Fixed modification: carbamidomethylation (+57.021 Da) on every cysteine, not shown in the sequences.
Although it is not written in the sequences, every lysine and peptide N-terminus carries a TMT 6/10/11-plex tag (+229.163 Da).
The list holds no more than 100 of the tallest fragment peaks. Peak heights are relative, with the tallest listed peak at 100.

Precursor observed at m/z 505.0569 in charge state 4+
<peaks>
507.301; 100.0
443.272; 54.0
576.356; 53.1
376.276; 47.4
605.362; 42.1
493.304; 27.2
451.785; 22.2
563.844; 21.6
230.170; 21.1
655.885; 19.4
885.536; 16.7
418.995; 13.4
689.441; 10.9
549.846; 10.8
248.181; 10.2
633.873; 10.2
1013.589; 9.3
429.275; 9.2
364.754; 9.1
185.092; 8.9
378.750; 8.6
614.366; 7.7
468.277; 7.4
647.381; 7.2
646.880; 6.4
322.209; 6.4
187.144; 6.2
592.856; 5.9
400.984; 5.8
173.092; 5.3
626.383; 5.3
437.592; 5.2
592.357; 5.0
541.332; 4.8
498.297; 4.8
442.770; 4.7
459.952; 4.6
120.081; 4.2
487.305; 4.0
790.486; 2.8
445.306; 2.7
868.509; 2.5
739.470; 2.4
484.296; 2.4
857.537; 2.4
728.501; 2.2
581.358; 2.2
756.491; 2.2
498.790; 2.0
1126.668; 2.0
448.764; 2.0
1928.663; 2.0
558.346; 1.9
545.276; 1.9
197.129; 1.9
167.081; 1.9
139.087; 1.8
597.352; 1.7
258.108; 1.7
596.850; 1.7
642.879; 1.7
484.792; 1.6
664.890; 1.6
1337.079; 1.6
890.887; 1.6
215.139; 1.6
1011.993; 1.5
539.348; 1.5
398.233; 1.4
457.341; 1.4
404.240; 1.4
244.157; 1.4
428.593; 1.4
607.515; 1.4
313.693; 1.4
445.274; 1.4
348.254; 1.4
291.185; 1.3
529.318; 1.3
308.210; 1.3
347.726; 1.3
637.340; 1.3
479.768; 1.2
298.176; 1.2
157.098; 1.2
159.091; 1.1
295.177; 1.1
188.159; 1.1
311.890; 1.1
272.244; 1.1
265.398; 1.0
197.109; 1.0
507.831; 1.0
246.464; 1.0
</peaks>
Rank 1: RGLSIEQLTTLAEK
Estimated confidence: 99%
Competing matches: none in contention
Chemical formula: C83[13C]8H159N21[15N]2O27 | Theoretical neutral mass: 2016.1985 Da | Explained intensity: 66% | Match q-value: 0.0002 | Protein: Signal transducer and activator of transcription 3 (STAT3, P40763) | Residues: 518-531 | Neutral mass: 2016.198 Da | Residues the ladder does not order: R1-S4, A12-E13
Fragment matches:
mz,ion
187.144,int. LT-CO
197.129,int. LT-H2O
215.139,int. LT
230.170,whole tag
244.157,y2-H2O^2
258.108,int. EQ
313.693,b4-NH3^2
322.209,b4^2
376.276,y1
378.750,b5^2
443.272,b6^2
487.305,y2-H2O
498.297,b7-H2O^2
498.790,b7-NH3^2
507.301,b7^2
539.348,b3-NH3
558.346,y3-H2O
563.844,b8^2
576.356,y3
605.362,b9-H2O^2
614.366,b9^2
626.383,b4-NH3
655.885,b10-H2O^2
664.890,b10^2
689.441,y4
728.501,a5
739.470,b5-NH3
756.491,b5
790.486,y5
857.537,a6
868.509,b6-NH3
885.536,b6
1013.589,b7
1126.668,b8

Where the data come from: Source species: Homo sapiens. The sample: material: lung tissue; clinical group: never-smoker lung adenocarcinoma without EGFR or ALK alteration; extract: tryptic peptides, high-pH reversed-phase fraction, global proteome; fraction: 10. Enzyme used for proteolysis: trypsin. The instrument was Q Exactive, and the fragmentation method was HCD.